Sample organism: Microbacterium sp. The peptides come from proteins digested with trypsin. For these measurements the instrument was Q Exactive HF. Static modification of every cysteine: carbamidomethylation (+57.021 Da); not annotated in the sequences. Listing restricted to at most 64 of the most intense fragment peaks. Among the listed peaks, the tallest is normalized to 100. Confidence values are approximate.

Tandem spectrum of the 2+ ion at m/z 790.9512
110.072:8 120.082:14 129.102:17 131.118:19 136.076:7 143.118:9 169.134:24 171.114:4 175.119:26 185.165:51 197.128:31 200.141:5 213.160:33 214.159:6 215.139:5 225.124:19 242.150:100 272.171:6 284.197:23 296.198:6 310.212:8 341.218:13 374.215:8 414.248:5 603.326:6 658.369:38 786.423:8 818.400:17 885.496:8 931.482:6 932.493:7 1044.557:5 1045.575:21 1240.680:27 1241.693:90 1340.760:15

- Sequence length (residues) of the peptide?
  14 residues in total.

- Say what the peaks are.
    175.12 y1 +R
  374.22 y3 +QA
  818.40 y7
  931.48 y8 +I
  1044.56 y9 +L
  1240.68 y11 +PV
  242.15 b2 +LQ
  341.22 b3 +V
  225.12 b2-NH3
  296.20 int. VPV
  310.21 int. PVL
  932.49 y8 M+1

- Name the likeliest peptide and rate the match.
  LQVPVLITDLDQAR [99%]

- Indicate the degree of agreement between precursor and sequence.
  Computed m/z 790.9540, giving -3.5 ppm error.

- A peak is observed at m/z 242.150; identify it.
  Ion: b2. m/z: 242.150. Corresponds to the first 2 residues (LQ), charge 1+.